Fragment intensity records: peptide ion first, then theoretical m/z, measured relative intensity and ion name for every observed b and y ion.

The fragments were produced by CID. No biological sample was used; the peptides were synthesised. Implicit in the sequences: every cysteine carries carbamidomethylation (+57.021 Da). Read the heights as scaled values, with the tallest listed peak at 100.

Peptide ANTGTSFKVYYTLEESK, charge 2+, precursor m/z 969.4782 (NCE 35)
287.1350 2 b3+
344.1565 3 b4+
363.1874 12 y3+
445.2041 3 b5+
453.7376 2 b9++
492.2300 15 y4+
532.2361 3 b6+
535.2693 1 b10++
566.2820 5 y9++
605.3141 19 y5+
616.8010 7 b11++
630.3295 2 y10++
667.3248 2 b12++
679.3046 7 b7+
703.8638 2 y11++
706.3618 40 y6+
747.3798 8 y12++
788.3881 6 b14++
797.9036 8 y13++
807.3995 10 b8+
826.4143 21 y14++
852.9094 6 b15++
869.4251 53 y7+
876.9382 48 y15++
896.4254 5 b16++
906.4680 45 b9+
933.9597 18 y16++
1032.4884 100 y8+
1069.5312 28 b10+
1131.5569 76 y9+
1232.5946 23 b11+
1259.6519 53 y10+
1333.6423 15 b12+
1406.7202 32 y11+
1446.7263 17 b13+
1493.7522 33 y12+
1575.7689 21 b14+
1594.7999 9 y13+
1651.8214 7 y14+
1704.8115 35 b15+
1752.8690 3 y15+
1791.8436 8 b16+

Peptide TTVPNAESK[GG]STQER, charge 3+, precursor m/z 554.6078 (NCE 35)
175.1190 1 y1+
203.1026 3 b2+
302.1711 1 b3+
432.2201 2 y3+
475.2385 3 y7++
521.7618 2 b9++
620.2998 3 y5+
680.8262 100 y11++
730.3604 57 y12++
780.8843 2 y13++

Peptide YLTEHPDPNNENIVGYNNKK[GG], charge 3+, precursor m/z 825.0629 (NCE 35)
277.1547 2 b2+
389.2507 3 y2+
390.7036 2 y5++
419.2143 2 y6++
468.7485 10 y7++
503.2936 6 y3+
507.2449 1 b4+
525.2905 4 y8++
582.3120 6 y9++
591.2647 4 b10++
617.3365 17 y4+
644.3038 15 b5+
646.8333 5 y10++
655.7860 6 b11++
703.8548 24 y11++
712.8075 59 b12++
741.3566 2 b6+
760.8762 25 y12++
769.3495 47 b13++
780.3999 25 y5+
809.4026 15 y13++
837.4213 100 y6+
847.3945 3 b15++
856.3835 26 b7+
915.4424 15 y15++
928.9261 4 b16++
936.4897 98 y7+
983.9719 10 y16++
985.9476 2 b17++
1042.9690 1 b18++
1049.5739 12 y8+
1067.4792 5 b9+
1099.0171 5 y18++
1155.5591 3 y19++
1163.6167 14 y9+
1181.5222 4 b10+
1292.6593 1 y10+
1310.5648 7 b11+
1424.6077 5 b12+
1537.6918 6 b13+
1636.7601 1 b14+

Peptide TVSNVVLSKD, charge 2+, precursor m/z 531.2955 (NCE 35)
201.1234 15 b2+
262.1397 11 y2+
349.1718 11 y3+
387.7214 2 y7++
402.1983 6 b4+
431.2375 11 y8++
462.2558 13 y4+
464.7767 100 b9++
480.7717 13 y9++
501.2667 30 b5+
561.3243 13 y5+
600.3351 21 b6+
660.3926 4 y6+
713.4192 15 b7+
774.4356 4 y7+
800.4512 13 b8+
861.4677 66 y8+
928.5462 13 b9+

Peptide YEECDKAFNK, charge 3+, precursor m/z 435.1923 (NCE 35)
147.1128 3 y1+
293.1132 19 b2+
304.1818 2 y5++
361.6952 1 y6++
408.2242 3 y3+
422.1558 1 b3+
441.7105 3 y7++
479.2613 6 y4+
506.2318 100 y8++
570.7531 44 y9++
579.2321 1 b9++
607.3562 2 y5+
697.2134 2 b5+